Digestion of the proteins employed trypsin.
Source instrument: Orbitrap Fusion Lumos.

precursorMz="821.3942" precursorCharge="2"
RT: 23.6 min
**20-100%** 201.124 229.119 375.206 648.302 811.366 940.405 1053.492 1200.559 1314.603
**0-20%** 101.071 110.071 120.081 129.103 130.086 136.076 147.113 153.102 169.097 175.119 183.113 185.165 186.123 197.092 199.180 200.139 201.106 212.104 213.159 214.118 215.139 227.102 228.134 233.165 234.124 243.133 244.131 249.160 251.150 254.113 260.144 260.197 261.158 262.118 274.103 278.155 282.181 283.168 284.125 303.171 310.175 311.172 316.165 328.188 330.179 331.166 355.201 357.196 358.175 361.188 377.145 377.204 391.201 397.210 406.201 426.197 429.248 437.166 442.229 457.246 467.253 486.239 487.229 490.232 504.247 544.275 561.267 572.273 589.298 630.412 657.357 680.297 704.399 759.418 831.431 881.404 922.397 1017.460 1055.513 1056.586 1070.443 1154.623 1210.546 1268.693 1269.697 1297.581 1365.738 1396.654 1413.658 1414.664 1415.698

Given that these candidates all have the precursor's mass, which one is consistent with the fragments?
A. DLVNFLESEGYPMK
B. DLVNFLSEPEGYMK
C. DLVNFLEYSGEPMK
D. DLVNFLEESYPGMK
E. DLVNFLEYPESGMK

Option C.

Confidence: 99%
Peaks accounted for: 147.11 = y1 | 278.16 = y2 | 375.21 = y3 | 504.25 = y4 | 561.27 = y5 | 648.30 = y6 | 811.37 = y7 | 940.41 = y8 | 1053.49 = y9 | 1200.56 = y10 | 1314.60 = y11 | 1413.66 = y12 | 229.12 = b2 | 328.19 = b3 | 442.23 = b4 | 589.30 = b5 | 831.43 = b7 | 129.10 = y1-H2O | 130.09 = y1-NH3 | 260.14 = y2-H2O | 357.20 = y3-H2O | 358.18 = y3-NH3 | 486.24 = y4-H2O | 922.40 = y8-H2O | 1297.58 = y11-NH3 | 1396.65 = y12-NH3 | 310.18 = b3-H2O | 572.27 = b5-NH3 | 201.12 = a2 | 185.17 = internal-LV-CO | 186.12 = internal-VN-CO | 213.16 = internal-LV | 214.12 = internal-VN | 215.14 = internal-LE-CO | 227.10 = internal-EP | 233.17 = internal-FL-CO | 234.12 = internal-NF-CO | 243.13 = internal-LE | 261.16 = internal-FL | 262.12 = internal-NF | 274.10 = internal-SGE | 284.13 = internal-GEP | 361.19 = internal-VNF | 437.17 = internal-EYSG | 120.08 = immonium F | 136.08 = immonium Y | 1414.66 = y12 13C